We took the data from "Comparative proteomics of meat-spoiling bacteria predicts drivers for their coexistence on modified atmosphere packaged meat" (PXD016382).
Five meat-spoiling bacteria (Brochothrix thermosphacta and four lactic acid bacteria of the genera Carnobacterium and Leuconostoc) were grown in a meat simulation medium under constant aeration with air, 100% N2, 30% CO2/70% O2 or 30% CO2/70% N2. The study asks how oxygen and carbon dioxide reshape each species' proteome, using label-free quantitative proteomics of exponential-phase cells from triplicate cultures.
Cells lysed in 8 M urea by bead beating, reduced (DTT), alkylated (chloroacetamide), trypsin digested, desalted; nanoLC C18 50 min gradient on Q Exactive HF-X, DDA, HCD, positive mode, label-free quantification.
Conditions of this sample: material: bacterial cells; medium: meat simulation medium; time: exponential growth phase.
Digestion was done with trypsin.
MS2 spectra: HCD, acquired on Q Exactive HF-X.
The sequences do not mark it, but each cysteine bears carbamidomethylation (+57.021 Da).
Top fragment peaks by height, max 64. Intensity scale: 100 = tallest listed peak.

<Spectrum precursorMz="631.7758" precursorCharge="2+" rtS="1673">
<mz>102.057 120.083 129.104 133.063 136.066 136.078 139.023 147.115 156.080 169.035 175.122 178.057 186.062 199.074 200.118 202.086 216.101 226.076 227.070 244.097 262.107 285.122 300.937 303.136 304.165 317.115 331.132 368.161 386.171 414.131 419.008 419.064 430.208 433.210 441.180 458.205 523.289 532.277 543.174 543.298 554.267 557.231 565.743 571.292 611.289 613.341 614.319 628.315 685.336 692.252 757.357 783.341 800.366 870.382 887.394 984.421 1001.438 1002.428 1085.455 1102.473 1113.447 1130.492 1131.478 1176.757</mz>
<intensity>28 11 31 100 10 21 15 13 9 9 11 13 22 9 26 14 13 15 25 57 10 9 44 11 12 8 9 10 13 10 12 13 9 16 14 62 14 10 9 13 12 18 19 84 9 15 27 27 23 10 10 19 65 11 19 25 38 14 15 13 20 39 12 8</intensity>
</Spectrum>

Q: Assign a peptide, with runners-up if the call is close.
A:
#1 [+43.0058]-REEIGGDSNEN (85%)
#2 another sequence or form (15%)

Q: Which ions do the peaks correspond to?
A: 102.057 (imm. E); 133.063 (y1); 200.118 (b1); 202.086 (internal SN); 244.097 (y2-H2O); 262.107 (y2); 317.115 (internal DSN); 331.132 (internal SNE); 430.208 (a3); 441.180 (b3-NH3); 458.205 (b3); 543.298 (a4); 554.267 (b4-NH3); 557.231 (b10-NH3++); 565.743 (b10++); 571.292 (b4); 611.289 (b5-NH3); 628.315 (b5); 685.336 (b6); 692.252 (y7); 783.341 (b7-NH3); 800.366 (b7); 870.382 (b8-NH3); 887.394 (b8); 984.421 (b9-NH3); 1001.438 (b9); 1113.447 (b10-NH3); 1130.492 (b10)

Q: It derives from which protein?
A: Large ribosomal subunit protein uL16 (rplP, A0A1D2KCY3, Brochothrix thermosphacta), residues 134 to 144.